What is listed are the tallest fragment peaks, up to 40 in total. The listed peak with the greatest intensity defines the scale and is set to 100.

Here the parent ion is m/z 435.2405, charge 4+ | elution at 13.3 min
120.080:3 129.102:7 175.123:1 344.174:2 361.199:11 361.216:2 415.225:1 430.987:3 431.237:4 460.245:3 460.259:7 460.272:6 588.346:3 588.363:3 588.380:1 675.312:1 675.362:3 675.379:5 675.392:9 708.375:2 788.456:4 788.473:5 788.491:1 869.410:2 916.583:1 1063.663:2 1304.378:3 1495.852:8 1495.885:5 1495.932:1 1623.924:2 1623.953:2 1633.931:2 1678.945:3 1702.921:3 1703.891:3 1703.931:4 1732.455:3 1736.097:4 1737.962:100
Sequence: NQFREFKLSKVWR (prob. 99%)
Modifications: none
Elemental formula: C81H124N24O19
Calculated monoisotopic mass: 1736.9475 Da
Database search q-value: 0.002
Observed mass: 1736.933 Da
Residues the ladder does not order: F3-E5, W12-R13
Interpreted peaks: 1737.96 parent; 361.20 y2; 675.39 y5; 1495.85 y11; 460.27 y3; 788.47 y6; 431.24 parent-NH3++++ M+1; 120.08 Imm-F; 430.99 parent-NH3++++; 588.36 y4; 344.17 y2-NH3; 1623.92 y12; 916.58 y7; 675.31 b5

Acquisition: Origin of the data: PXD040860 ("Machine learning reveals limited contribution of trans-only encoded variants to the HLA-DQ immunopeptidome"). Species of origin: Homo sapiens. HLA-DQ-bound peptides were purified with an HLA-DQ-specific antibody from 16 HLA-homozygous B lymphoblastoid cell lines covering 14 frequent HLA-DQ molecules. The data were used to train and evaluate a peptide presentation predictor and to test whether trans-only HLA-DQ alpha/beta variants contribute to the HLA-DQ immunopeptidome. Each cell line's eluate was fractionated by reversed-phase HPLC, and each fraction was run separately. Recorded for this sample: run type: fraction series; strain: IHW09072; material: HLA-homozygous B lymphoblastoid cells; medium: RPMI with 15% fetal bovine serum and sodium pyruvate; extract: HLA-DQ-bound peptides (SPVL3 antibody affinity eluate); fraction: RP-HPLC fraction 22. Digestion protocol: none (no protease). The data come from TripleTOF 5600.